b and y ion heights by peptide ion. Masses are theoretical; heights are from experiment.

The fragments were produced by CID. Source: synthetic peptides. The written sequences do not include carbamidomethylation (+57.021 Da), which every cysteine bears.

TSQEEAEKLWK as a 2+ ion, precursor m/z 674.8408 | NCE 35
```text
903.4935[100.0] y7
774.4509[81.5] y6
1032.5360[81.5] y8
1016.4895[75.4] b9
624.3170[72.3] y10++
574.3712[70.8] y4
580.8010[70.8] y9++
1202.5688[64.6] b10
775.3104[60.0] b7
446.2762[53.9] y3
333.1921[50.8] y2
703.4138[33.8] y5
575.2308[27.7] b5
646.2679[15.4] b6
1160.5946[13.8] y9
601.7880[9.2] b10++
317.1456[6.2] b3
508.7484[3.1] b9++
516.7717[3.1] y8++
452.2064[1.5] b8++
```

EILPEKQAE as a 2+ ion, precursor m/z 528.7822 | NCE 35
```text
351.1768[100.0] y6++
701.3464[96.0] y6
356.2180[21.0] b3
814.4305[18.0] y7
243.1339[17.0] b2
407.7189[17.0] y7++
909.5040[7.0] b8
455.2556[6.0] b8++
475.2511[6.0] y4
838.4669[4.0] b7
219.0975[3.0] y2
355.7078[2.0] b6++
464.2609[2.0] y8++
604.2937[2.0] y5
710.4083[2.0] b6
302.6505[1.0] y5++
```

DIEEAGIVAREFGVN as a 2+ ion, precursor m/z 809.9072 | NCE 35
```text
743.8804[100.0] b14++
694.3463[19.0] b13++
1330.6637[18.0] b12
792.3999[15.0] y7
721.3628[13.0] y6
891.4683[13.0] y8
728.3461[10.0] b7
898.4517[8.0] b9
1054.5527[8.0] b10
1183.5953[8.0] b11
1387.6852[7.0] b13
827.4146[5.0] b8
1061.5739[5.0] y10
695.8517[4.0] y13++
289.1506[3.0] y3
436.2191[3.0] y4
565.2617[3.0] y5
615.2620[3.0] b6
665.8355[3.0] b12++
558.2406[2.0] b5
752.3937[2.0] y14++
1004.5524[2.0] y9
1132.6110[2.0] y11
1486.7537[2.0] b14
487.2035[1.0] b4
592.3013[1.0] b11++
```

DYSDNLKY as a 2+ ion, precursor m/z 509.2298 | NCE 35
```text
739.3621[100.0] y6
836.3785[30.0] b7
279.0975[29.0] b2
708.2835[22.0] b6
182.0812[21.0] y1
310.1761[13.0] y2
652.3301[10.0] y5
366.1296[5.0] b3
537.3031[4.0] y4
418.6929[3.0] b7++
423.2602[3.0] y3
451.7163[3.0] y7++
481.1565[2.0] b4
595.1995[2.0] b5
```

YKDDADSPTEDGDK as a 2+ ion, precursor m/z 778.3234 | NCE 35
```text
848.3632[100.0] y8
1264.4812[86.0] y12
708.2835[63.0] b6
761.3312[49.0] y7
1034.4272[43.0] y10
963.3901[36.0] y9
1149.4542[35.0] y11
1237.4855[34.0] b11
319.1612[22.0] y3
522.2195[22.0] b4
696.7917[19.0] y13++
1409.5339[16.0] b13
795.3156[15.0] b7
1122.4586[15.0] b10
434.1881[11.0] y4
593.2566[11.0] b5
292.1656[10.0] b2
407.1925[10.0] b3
561.7329[5.0] b10++
563.2308[4.0] y5
664.2784[4.0] y6
705.2706[3.0] b13++
993.4160[3.0] b9
575.2308[2.0] y11++
619.2464[2.0] b11++
632.7442[2.0] y12++
892.3683[2.0] b8
1294.5070[2.0] b12
424.6852[1.0] y8++
647.7571[1.0] b12++
```

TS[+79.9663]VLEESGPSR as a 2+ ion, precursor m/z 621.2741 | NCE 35
```text
632.2998[100.0] y6
761.3424[96.0] y7
503.2572[85.0] y5
416.2252[83.0] y4
874.4265[54.0] y8
359.2037[32.0] y3
610.2484[30.0] b5
481.2058[27.0] b4
368.1217[14.0] b3
973.4949[14.0] y9
739.2910[10.0] b6
826.3230[10.0] b7
269.0533[7.0] b2
487.2511[5.0] y9++
570.7502[4.0] y10++
262.1510[3.0] y2
437.7169[3.0] y8++
883.3445[3.0] b8
1067.4293[3.0] b10
175.1190[2.0] y1
252.1323[2.0] y5++
980.3972[1.0] b9
```

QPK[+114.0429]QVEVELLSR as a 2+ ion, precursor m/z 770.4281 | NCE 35
```text
657.8724[100.0] y10++
845.4727[62.0] y7
617.3617[47.0] y5
716.4301[42.0] y6
488.3191[41.0] y4
944.5411[34.0] y8
262.1510[32.0] y2
375.2350[30.0] y3
1072.5997[28.0] y9
706.3988[17.0] y11++
639.8563[8.0] b10++
1314.7375[7.0] y10
468.2565[5.0] b3
695.3835[5.0] b5
923.4945[5.0] b7
596.3151[3.0] b4
1165.6212[3.0] b9
1278.7052[3.0] b10
226.1186[2.0] b2
358.7187[2.0] y6++
423.2400[2.0] y7++
472.7742[2.0] y8++
683.3723[2.0] b11++
824.4261[2.0] b6
1052.5371[2.0] b8
1365.7373[2.0] b11
1411.7904[2.0] y11
583.3142[1.0] b9++
```

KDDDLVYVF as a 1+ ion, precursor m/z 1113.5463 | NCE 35
```text
948.4673[100.0] b8
849.3989[37.0] b7
686.3356[28.0] b6
474.1831[4.0] b4
587.2672[4.0] b5
359.1561[2.0] b3
428.2180[2.0] y3
640.3705[2.0] y5
```

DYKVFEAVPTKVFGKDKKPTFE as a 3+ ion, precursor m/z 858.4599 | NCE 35
```text
1034.5593[100.0] y18++
1084.0935[52.0] y19++
961.0251[25.0] y17++
811.4510[24.0] y14++
896.5038[19.0] y16++
506.2609[16.0] b4
749.4192[13.0] y6
1041.0751[12.0] b18++
493.2293[9.0] y4
952.4775[9.0] b8
912.9802[7.0] b16++
1049.5303[5.0] b9
653.3293[4.0] b5
782.3719[4.0] b6
977.0276[4.0] b17++
1148.1410[4.0] y20++
1196.6310[4.0] y10
621.3243[3.0] y5
762.9085[3.0] b13++
295.1288[2.0] y2
407.1925[2.0] b3
648.3533[2.0] y11++
712.4008[2.0] y12++
864.4462[2.0] y7
992.5411[2.0] y8
1295.6995[2.0] y11
1621.8948[2.0] y14
327.1683[1.0] b5++
391.6896[1.0] b6++
575.7926[1.0] b10++
598.8192[1.0] y10++
689.3743[1.0] b12++
```

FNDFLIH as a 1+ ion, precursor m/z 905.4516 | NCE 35
```text
750.3821[100.0] b6
637.2980[66.0] b5
529.3133[23.0] y4
377.1456[21.0] b3
644.3402[16.0] y5
382.2449[10.0] y3
524.2140[9.0] b4
269.1608[8.0] y2
758.3832[8.0] y6
262.1186[1.0] b2
```

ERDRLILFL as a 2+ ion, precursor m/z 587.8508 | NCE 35
```text
523.3295[100.0] y8++
522.3035[77.0] b8++
774.5236[31.0] y6
401.1779[24.0] b3
448.7693[18.0] b7++
279.1703[15.0] y2
392.2544[10.0] y3
286.1510[9.0] b2
889.5505[9.0] y7
557.2791[7.0] b4
335.6852[3.0] b5++
896.5312[3.0] b7
670.3631[2.0] b5
783.4471[2.0] b6
445.2789[1.0] y7++
505.3384[1.0] y4
1043.5996[1.0] b8
```

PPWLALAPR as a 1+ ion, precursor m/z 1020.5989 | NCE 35
```text
749.4344[100.0] b7
678.3973[64.0] b6
565.3133[58.0] b5
494.2762[46.0] b4
826.4934[21.0] y7
381.1921[19.0] b3
923.5461[11.0] y8
846.4872[7.0] b8
640.4141[6.0] y6
343.2088[4.0] y3
527.3300[4.0] y5
456.2929[3.0] y4
```

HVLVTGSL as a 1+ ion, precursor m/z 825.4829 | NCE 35
```text
449.2871[100.0] b4
694.3882[100.0] b7
589.3555[64.0] y6
607.3562[57.0] b6
550.3348[48.0] b5
350.2187[36.0] b3
377.2031[18.0] y4
237.1346[10.0] b2
688.4240[6.0] y7
476.2715[5.0] y5
```

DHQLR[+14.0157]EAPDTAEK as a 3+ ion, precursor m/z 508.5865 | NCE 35
```text
636.3331[100.0] y11++
432.7198[33.0] b7++
253.0931[27.0] b2
448.2402[27.0] y4
572.3038[27.0] y10++
660.3199[25.0] y6
538.7596[23.0] b9++
689.3233[12.0] b12++
624.8020[11.0] b11++
397.2012[9.0] b6++
330.6636[6.0] y6++
864.4323[6.0] b7
381.1517[5.0] b3
332.6799[4.0] b5++
481.2462[4.0] b8++
494.2358[4.0] b4
589.2834[4.0] b10++
515.7618[3.0] y9++
563.2672[3.0] y5
731.3570[3.0] y7
860.3996[3.0] y8
276.1554[2.0] y2
147.1128[1.0] y1
793.3951[1.0] b6
```